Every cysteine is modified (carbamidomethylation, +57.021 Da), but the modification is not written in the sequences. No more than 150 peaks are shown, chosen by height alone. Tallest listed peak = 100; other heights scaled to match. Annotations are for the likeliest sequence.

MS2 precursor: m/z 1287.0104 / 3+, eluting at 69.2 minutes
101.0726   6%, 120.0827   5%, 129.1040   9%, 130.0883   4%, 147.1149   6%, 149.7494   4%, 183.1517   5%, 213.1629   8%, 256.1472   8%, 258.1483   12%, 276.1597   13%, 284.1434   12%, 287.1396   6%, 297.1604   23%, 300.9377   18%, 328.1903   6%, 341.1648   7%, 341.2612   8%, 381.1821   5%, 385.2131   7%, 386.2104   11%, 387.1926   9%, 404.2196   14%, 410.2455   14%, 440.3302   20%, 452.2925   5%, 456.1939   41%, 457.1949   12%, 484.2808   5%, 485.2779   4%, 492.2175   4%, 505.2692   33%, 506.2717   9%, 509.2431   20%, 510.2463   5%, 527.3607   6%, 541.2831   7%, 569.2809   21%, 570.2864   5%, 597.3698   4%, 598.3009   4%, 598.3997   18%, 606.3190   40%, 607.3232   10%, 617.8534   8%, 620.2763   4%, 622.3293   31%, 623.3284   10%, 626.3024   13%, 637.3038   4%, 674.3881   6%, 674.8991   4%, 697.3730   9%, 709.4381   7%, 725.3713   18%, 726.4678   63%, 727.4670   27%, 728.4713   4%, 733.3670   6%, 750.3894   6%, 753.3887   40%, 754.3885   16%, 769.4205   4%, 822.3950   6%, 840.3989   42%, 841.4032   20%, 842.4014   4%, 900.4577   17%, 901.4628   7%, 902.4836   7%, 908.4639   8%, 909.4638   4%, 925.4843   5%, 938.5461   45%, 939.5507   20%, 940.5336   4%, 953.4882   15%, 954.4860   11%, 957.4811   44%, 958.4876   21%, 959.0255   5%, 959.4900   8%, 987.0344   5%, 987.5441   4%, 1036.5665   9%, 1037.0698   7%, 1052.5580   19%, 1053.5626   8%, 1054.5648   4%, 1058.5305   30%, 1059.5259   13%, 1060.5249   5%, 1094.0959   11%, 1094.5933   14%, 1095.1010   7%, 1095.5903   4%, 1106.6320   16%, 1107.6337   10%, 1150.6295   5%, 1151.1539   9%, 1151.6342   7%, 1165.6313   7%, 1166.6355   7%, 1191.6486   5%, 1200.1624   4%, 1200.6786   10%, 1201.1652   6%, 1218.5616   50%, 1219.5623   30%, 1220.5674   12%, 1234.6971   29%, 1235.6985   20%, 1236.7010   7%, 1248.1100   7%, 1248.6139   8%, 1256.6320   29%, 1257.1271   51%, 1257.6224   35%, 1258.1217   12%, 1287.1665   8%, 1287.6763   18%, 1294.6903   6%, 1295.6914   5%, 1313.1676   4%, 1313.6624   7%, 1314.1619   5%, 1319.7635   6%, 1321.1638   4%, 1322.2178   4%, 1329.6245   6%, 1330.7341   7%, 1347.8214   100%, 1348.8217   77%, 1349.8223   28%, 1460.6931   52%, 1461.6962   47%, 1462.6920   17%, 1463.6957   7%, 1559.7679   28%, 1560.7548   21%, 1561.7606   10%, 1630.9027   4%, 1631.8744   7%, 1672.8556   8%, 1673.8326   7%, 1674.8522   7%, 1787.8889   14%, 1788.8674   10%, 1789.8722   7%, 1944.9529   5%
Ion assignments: 147.11 (y1 +K); 276.16 (y2 +E); 404.22 (y3 +Q); 505.27 (y4 +T); 606.32 (y5 +T); 753.39 (y6 +F); 900.46 (y7 +F); 957.48 (y8 +G); 1058.53 (y9 +T); 1218.56 (y10 +C); 1460.69 (y12 +LE); 1559.77 (y13 +V); 1672.86 (y14 +I); 1787.89 (y15 +D); 1256.63 (y22^2); 1313.17 (y23^2 +I); 341.26 (b3 +KLV); 440.33 (b4 +V); 527.36 (b5 +S); 598.40 (b6 +A); 726.47 (b7 +Q); 938.55 (b9 +PD); 1106.63 (b11 +PA); 1234.70 (b12 +Q); 617.85 (b12^2); 674.39 (b13^2 +I); 1630.90 (b15 +PW); 987.03 (b19^2); 1036.57 (b20^2 +V); 1094.10 (b21^2 +D); 1150.63 (b22^2 +I); 1200.16 (b23^2 +V); 129.10 (y1-H2O); 130.09 (y1-NH3); 258.15 (y2-H2O); 386.21 (y3-H2O); 387.19 (y3-NH3); 1248.11 (y22-NH3^2); 709.44 (b7-NH3); 1191.65 (b23-NH3^2); 213.16 (internal LV); 256.15 (internal PW-CO); 284.14 (internal PW); 287.14 (internal SAQ); 297.16 (internal AQP); 328.19 (internal VDI); 341.16 (internal PWG); 381.18 (internal PDPA); 385.21 (internal DLGV); 410.25 (internal PAQI); 456.19 (internal PWGD); 509.24 (internal PDPAQ); 569.28 (internal PWGDL); 622.33 (internal PDPAQI); 626.30 (internal PWGDLG); 101.07 (imm(Q)); 120.08 (imm(F)); 457.19 (internal PWGD M+1); 506.27 (y4 M+1); 510.25 (internal PDPAQ M+1); 570.29 (internal PWGDL M+1); 607.32 (y5 M+1); 623.33 (internal PDPAQI M+1); 727.47 (b7 M+1); 728.47 (b7 M+2); 754.39 (y6 M+1); 901.46 (y7 M+1); 939.55 (b9 M+1); 958.49 (y8 M+1); 959.49 (y8 M+2); 987.54 (b19^2 M+1); 1037.07 (b20^2 M+1); 1059.53 (y9 M+1); 1060.52 (y9 M+2); 1094.59 (b21^2 M+1); 1095.10 (b21^2 M+2); 1107.63 (b11 M+1); 1219.56 (y10 M+1); 1220.57 (y10 M+2); 1235.70 (b12 M+1); 1236.70 (b12 M+2); 1248.61 (y22-NH3^2 M+1); 1257.13 (y22^2 M+1); 1257.62 (y22^2 M+2); 1258.12 (y22^2 M+3); 1313.66 (y23^2 M+1); 1314.16 (y23^2 M+2); 1461.70 (y12 M+1); 1462.69 (y12 M+2); 1463.70 (y12 M+3)
ID: KLVVSAQPDPAQIPWGDLGVDIVLECTGFFTTQEK
ID confidence: secure, 99%
Precursor error: +14.1 ppm; Bond coverage: 25 of 34

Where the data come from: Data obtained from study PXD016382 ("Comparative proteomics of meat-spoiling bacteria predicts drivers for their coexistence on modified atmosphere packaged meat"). The sample: material: bacterial cells; medium: meat simulation medium; time: exponential growth phase. Protein digestion was performed with trypsin. Run on Q Exactive HF-X, fragmented with HCD.